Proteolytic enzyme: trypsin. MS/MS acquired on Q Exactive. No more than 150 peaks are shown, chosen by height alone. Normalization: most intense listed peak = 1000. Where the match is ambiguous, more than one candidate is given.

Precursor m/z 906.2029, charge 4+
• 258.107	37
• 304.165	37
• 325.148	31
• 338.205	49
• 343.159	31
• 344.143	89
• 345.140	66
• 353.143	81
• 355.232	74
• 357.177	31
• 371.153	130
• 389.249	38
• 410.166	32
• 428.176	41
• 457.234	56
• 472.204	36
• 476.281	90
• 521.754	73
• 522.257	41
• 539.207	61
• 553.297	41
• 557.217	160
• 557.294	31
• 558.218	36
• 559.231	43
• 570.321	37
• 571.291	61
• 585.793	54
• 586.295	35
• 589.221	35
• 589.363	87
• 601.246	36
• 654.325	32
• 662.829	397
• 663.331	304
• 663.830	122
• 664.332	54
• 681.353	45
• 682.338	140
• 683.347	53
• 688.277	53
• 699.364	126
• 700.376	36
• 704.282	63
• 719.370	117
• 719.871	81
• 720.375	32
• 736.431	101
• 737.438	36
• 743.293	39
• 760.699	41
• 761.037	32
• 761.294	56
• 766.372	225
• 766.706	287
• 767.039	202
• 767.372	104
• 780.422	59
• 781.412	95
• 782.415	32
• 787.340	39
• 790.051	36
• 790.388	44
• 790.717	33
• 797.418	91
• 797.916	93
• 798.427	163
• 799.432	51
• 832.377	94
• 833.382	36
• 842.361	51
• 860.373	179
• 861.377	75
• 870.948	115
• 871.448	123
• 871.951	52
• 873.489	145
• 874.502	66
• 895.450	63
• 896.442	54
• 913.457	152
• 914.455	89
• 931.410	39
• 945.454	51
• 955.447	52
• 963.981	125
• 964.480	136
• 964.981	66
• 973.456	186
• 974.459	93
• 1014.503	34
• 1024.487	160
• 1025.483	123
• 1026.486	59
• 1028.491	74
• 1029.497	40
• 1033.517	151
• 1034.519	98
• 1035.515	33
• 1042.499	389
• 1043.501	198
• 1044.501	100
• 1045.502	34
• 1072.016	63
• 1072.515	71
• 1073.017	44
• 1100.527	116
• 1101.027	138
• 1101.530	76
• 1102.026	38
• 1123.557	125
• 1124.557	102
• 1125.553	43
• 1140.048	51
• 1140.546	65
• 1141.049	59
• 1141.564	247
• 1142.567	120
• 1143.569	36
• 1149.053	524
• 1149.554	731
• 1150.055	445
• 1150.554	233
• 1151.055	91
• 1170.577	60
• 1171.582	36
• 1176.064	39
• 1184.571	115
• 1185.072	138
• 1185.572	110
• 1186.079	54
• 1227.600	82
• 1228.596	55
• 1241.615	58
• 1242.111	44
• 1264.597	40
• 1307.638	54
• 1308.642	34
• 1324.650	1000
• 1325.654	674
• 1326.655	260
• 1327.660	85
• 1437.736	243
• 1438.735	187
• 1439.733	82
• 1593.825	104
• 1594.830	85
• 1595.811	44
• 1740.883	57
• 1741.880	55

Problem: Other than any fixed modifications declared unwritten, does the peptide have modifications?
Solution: Yes. To be listed: carbamidomethylation on C26.

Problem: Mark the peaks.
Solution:
389.249: y3 +TLR
476.281: y4 +S
589.363: y5 +L
736.431: y6 +F
873.489: y7 +H
1033.517: y8 +C(+57.02)
1170.577: y9 +H
585.793: y9^2
1227.600: y10 +G
1324.650: y11 +P
662.829: y11^2
1437.736: y12 +L
719.370: y12^2
1593.825: y14 +GV
797.418: y14^2
1740.883: y15 +F
870.948: y15^2
963.981: y17^2 +GE
1072.016: y19^2 +SE
1100.527: y20^2 +G
1149.053: y21^2 +P
766.372: y21^3
1184.571: y22^2 +A
790.051: y22^3
355.232: b3 +QLL
570.321: b5 +SQ
699.364: b6 +E
798.427: b7 +V
913.457: b8 +D
1042.499: b9 +E
1141.564: b10 +V
1140.048: y21-H2O^2
1176.064: y22-NH3^2
338.205: b3-NH3
553.297: b5-NH3
681.353: b6-H2O
682.338: b6-NH3
780.422: b7-H2O
781.412: b7-NH3
895.450: b8-H2O
1024.487: b9-H2O
1123.557: b10-H2O
1014.503: a9
258.107: int(QE)
304.165: int(FGV)
344.143: int(EVD)
345.140: int(SQE)
357.177: int(QEV)
371.153: int(PGSE)
428.176: int(PGSEG)
472.204: int(QEVD)
557.217: int(PGSEGE)
558.218: int(PGSEGE) M+1
586.295: y9^2 M+1
663.331: y11^2 M+1
663.830: y11^2 M+2
664.332: y11^2 M+3
683.347: b6-NH3 M+1
719.871: y12^2 M+1
720.375: y12^2 M+2
737.438: y6 M+1
766.706: y21^3 M+1
767.039: y21^3 M+2
767.372: y21^3 M+3
782.415: b7-NH3 M+1
790.388: y22^3 M+1
790.717: y22^3 M+2
797.916: y14^2 M+1
799.432: b7 M+1
871.448: y15^2 M+1
871.951: y15^2 M+2
914.455: b8 M+1
964.480: y17^2 M+1
964.981: y17^2 M+2
1025.483: b9-H2O M+1
1026.486: b9-H2O M+2
1034.519: y8 M+1
1035.515: y8 M+2
1043.501: b9 M+1
1044.501: b9 M+2
1045.502: b9 M+3
1072.515: y19^2 M+1
1073.017: y19^2 M+2
1101.027: y20^2 M+1
1101.530: y20^2 M+2
1102.026: y20^2 M+3
1124.557: b10-H2O M+1
1125.553: b10-H2O M+2
1140.546: y21-H2O^2 M+1
1141.049: y21-H2O^2 M+2
1142.567: b10 M+1
1143.569: b10 M+2
1149.554: y21^2 M+1
1150.055: y21^2 M+2
1150.554: y21^2 M+3
1171.582: y9 M+1
1185.072: y22^2 M+1
1185.572: y22^2 M+2
1186.079: y22^2 M+3
1228.596: y10 M+1
1325.654: y11 M+1
1326.655: y11 M+2
1327.660: y11 M+3
1438.735: y12 M+1
1439.733: y12 M+2
1594.830: y14 M+1
1741.880: y15 M+1

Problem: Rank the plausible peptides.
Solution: QLLSQEVDEVIAPGSEGEFGVLPGHC(+57.02)HFLSTLR - near certain

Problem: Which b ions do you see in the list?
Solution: b3, b5, b6, b7, b8, b9 and b10.

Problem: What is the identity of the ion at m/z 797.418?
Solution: Peak m/z 797.418 -> y14^2: the last 14 residues (GVLPGHCHFLSTLR), charge 2+.

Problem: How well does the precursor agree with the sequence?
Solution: The m/z calculates to 906.2056, so the error is -3.0 ppm.

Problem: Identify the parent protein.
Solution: ATP synthase epsilon chain (atpC, A0A0K2G708), residues 15 to 47.